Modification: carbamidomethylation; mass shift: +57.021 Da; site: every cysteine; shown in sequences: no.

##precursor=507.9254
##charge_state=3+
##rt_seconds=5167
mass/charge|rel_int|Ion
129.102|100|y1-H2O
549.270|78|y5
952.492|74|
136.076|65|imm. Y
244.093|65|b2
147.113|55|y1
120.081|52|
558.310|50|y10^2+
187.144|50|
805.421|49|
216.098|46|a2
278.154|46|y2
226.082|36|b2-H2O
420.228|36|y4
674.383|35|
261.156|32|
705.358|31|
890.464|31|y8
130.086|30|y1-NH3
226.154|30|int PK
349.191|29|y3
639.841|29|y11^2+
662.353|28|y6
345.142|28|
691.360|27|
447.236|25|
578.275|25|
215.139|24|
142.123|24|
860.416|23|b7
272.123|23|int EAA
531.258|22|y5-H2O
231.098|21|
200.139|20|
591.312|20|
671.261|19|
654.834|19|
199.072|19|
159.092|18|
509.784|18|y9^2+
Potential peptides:
1. NEYPKDIIEAAMK [confident, 99%]
PTMs: none | Chemical formula: C67H108N16O22S | Matched intensity: 58% | Backbone bonds with an ion: 10 of 12 | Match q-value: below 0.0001

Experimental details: Material from Nematostella vectensis was analysed. Digestion: trypsin. How were the spectra acquired? On Q Exactive, using HCD.